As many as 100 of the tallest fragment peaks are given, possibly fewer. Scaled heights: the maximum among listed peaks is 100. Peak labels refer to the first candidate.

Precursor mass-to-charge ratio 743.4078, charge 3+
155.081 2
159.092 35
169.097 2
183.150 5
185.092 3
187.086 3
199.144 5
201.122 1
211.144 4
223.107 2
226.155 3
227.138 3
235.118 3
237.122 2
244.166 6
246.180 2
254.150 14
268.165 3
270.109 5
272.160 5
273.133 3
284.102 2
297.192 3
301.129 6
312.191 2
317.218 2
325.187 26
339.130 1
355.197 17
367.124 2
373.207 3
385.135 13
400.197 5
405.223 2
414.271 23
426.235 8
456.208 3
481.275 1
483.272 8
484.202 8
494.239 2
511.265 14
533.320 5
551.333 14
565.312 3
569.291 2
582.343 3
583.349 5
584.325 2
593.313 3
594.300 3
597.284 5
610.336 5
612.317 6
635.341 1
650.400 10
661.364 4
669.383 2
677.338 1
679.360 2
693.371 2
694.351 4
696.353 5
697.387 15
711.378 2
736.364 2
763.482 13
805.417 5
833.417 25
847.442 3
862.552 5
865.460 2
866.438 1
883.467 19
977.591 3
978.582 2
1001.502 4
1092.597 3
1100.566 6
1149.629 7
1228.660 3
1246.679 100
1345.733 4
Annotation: {"246.180": "y2", "317.218": "y3", "414.271": "y4", "551.333": "y5", "650.400": "y6", "763.482": "y7", "862.552": "y8", "977.591": "y9", "1092.597": "y10", "1149.629": "y11", "1246.679": "y12", "1345.733": "y13", "272.160": "b2", "373.207": "b3", "583.349": "b5", "697.387": "b6", "883.467": "b7", "1228.660": "y12-H2O", "254.150": "b2-H2O", "355.197": "b3-H2O", "865.460": "b7-H2O", "866.438": "b7-NH3", "244.166": "a2", "155.081": "int PG", "169.097": "int PA", "183.150": "int PI-CO", "211.144": "int PI", "235.118": "int HP", "268.165": "int PAV", "270.109": "int PGD", "273.133": "int NW-CO", "301.129": "int NW", "312.191": "int TPI", "325.187": "int PIN", "385.135": "int PGDD", "400.197": "int NWV", "405.223": "int VHPA", "426.235": "int TPIN", "484.202": "int PGDDV", "511.265": "int PINW", "597.284": "int PGDDVI", "610.336": "int PINWV", "159.092": "Imm-W"}
Plausible peptides:
1. [+57.0215]-ITTPINWVPGDDVIVHPAVK [leaning, 75%]
Measured neutral mass: 2227.202 Da

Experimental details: The sample comes from Verticillium dahliae JR2. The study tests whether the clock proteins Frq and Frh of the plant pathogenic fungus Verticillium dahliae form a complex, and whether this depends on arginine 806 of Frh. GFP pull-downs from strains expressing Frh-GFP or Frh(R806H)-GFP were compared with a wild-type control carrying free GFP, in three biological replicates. The sample: strain: JR2; material: mycelium; medium: simulated xylem medium; time: 2 days; extract: GFP pull-down eluate. Digest: trypsin. Data were collected on Q Exactive HF. These are deconvoluted peaks, so an ion of higher charge, the precursor included, can appear at its 1+ m/z.